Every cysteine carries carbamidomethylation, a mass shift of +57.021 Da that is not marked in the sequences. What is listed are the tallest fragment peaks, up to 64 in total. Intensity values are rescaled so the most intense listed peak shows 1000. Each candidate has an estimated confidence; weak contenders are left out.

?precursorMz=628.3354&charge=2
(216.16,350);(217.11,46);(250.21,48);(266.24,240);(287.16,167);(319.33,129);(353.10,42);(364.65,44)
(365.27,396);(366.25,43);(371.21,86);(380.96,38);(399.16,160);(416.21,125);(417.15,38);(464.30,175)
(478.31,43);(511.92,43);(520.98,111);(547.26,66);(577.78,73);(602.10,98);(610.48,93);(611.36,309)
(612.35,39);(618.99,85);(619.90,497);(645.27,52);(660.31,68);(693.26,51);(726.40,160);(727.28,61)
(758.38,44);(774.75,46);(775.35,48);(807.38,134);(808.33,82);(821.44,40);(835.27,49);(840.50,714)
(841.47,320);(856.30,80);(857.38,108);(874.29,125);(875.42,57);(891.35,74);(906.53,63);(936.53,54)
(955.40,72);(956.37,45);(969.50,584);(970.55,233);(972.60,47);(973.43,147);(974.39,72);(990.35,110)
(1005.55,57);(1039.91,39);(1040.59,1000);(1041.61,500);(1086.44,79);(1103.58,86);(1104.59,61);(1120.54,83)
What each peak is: 266.24 -> y_2, 365.27 -> y_3, 464.30 -> y_4, 611.36 -> y_5, 726.40 -> y_6, 840.50 -> y_7, 969.50 -> y_8, 1040.59 -> y_9, 520.98 -> y_9++, 577.78 -> y_10++, 216.16 -> b_2, 287.16 -> b_3, 416.21 -> b_4, 645.27 -> b_6, 891.35 -> b_8, 990.35 -> b_9, 1103.58 -> b_10, 399.16 -> b_4-NH3, 775.35 -> b_7-NH3, 874.29 -> b_8-NH3, 973.43 -> b_9-NH3, 1086.44 -> b_10-NH3, 366.25 -> y_3 M+1, 417.15 -> b_4 M+1, 612.35 -> y_5 M+1, 727.28 -> y_6 M+1, 841.47 -> y_7 M+1, 875.42 -> b_8-NH3 M+1, 970.55 -> y_8 M+1, 974.39 -> b_9-NH3 M+1, 1041.61 -> y_9 M+1, 1104.59 -> b_10 M+1
Shortlist:
* TNAENDFVVLK[Label:13C(6)] | 0.99
Modifications: a heavy SILAC label on K11
Theoretical neutral mass: 1254.6551 Da
Intensity explained: 73%
Bond coverage: 10 of 10
Neutral mass: 1254.656 Da
Residues whose order the peaks leave open: none

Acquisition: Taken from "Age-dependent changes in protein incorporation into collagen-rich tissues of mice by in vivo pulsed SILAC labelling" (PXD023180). Sample: Mus musculus. Experimental condition: treatment: pulsed SILAC heavy lysine diet. The peptides come from proteins digested with trypsin. The technique used to fragment the peptides was CID. Expect fragment mass errors of up to 0.5 m/z.